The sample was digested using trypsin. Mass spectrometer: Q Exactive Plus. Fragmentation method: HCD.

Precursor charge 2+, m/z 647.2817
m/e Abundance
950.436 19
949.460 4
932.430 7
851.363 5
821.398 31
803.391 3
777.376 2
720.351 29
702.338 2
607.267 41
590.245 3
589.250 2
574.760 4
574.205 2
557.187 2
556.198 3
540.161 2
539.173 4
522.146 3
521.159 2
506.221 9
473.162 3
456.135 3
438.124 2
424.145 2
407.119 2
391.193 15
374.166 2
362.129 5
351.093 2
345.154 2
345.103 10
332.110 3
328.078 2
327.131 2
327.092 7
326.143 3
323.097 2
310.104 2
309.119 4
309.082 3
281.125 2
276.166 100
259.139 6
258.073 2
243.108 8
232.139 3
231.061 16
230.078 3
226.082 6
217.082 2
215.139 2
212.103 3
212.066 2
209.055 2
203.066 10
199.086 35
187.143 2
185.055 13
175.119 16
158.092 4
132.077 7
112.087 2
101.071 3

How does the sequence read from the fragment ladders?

The precursor ion (m/z 647.2817, charge 2+) has a neutral mass of 1292.549 Da.

y series, reading in from the C-terminus, initial value water plus a proton (19.018):
y1 175.119: +156.101 = R
y2 276.166: +101.047 = T
y3 391.193: +115.027 = D
y4 506.221: +115.028 = D
y5 607.267: +101.046 = T
y6 720.351: +113.084 = L/I
y7 821.398: +101.047 = T
y8 949.460: +128.062 = Q
The last y ion falls 344.10 short of MH+, which corresponds to a gap of unknown composition

b-ion series, N-terminus onward, starting at 1.007 (a proton):
b2 231.061: +230.054 = tentatively D + D
b3 345.103: +114.042 = N
b4 473.162: +128.059 = Q
b5 574.205: +101.043 = T

The steps fix [230.054]NQTLTDDTR, where a mass stands for residues that they leave open. Mass does not tell L from I, so L stands for either.

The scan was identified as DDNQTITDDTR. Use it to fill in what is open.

DD weighs 230.054, for the gap of 230.054.
The peptide's calculated mass is 1292.548 Da.

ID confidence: secure, 99%
Fragment matches:
175.119 → y1
276.166 → y2
391.193 → y3
506.221 → y4
607.267 → y5
720.351 → y6
821.398 → y7
949.460 → y8
231.061 → b2
345.103 → b3
473.162 → b4
574.205 → b5
158.092 → y1-NH3
259.139 → y2-NH3
374.166 → y3-NH3
590.245 → y5-NH3
702.338 → y6-H2O
803.391 → y7-H2O
932.430 → y8-NH3
327.092 → b3-H2O
328.078 → b3-NH3
456.135 → b4-NH3
556.198 → b5-H2O
557.187 → b5-NH3
203.066 → a2
187.143 → TI-CO internal
215.139 → TI internal
217.082 → TD internal
230.078 → DN internal
243.108 → NQ internal
332.110 → TDD internal
101.071 → imm Q
112.087 → imm R-NH3